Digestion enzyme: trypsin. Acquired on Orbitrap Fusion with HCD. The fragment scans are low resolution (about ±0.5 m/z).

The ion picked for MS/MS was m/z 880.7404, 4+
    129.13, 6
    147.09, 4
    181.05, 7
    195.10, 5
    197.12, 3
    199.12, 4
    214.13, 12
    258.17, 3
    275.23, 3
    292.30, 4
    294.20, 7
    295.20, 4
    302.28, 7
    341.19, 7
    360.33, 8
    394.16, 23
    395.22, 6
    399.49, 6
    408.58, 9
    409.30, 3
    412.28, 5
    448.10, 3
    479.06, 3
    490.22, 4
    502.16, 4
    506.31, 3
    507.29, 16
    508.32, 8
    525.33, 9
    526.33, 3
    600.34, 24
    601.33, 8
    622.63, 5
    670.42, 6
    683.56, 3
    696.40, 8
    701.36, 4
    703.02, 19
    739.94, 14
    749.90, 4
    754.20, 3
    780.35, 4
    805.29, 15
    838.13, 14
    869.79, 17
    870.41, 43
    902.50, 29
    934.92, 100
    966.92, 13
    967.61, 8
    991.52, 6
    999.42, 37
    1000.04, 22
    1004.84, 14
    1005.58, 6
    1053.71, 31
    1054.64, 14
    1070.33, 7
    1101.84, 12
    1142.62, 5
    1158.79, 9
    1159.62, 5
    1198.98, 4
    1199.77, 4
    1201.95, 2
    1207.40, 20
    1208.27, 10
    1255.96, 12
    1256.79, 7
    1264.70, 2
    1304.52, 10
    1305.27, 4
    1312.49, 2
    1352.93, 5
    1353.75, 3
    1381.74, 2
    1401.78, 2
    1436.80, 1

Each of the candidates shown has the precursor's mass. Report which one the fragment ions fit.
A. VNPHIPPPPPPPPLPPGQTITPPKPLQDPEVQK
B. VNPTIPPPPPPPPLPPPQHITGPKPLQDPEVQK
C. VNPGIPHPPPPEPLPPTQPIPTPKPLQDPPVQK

B
Count of matched b and y ions: 9 for A, 27 for B and 7 for C.

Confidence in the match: 99%
Assigned peaks: 147.09 (y1), 197.12 (b2-NH3), 214.13 (b2), 258.17 (y2-NH3), 275.23 (y2), 294.20 (b3-NH3), 360.33 (b7 2+), 394.16 (b4-H2O), 412.28 (b4), 507.29 (b5-H2O), 525.33 (b5), 526.33 (b5 iso1), 600.34 (y5), 601.33 (y5 iso1), 701.36 (b7-H2O), 703.02 (y19 3+), 805.29 (b16 2+ or y22 3+), 869.79 (y24 3+), 902.50 (y25 3+), 934.92 (y26 3+), 966.92 (y27 3+), 999.42 (y28 3+), 1004.84 (y18 2+), 1053.71 (y9 or y19 2+), 1158.79 (y21 2+), 1207.40 (y22 2+), 1255.96 (y23 2+), 1304.52 (y24 2+), 1352.93 (y25 2+), 1436.80 (y13)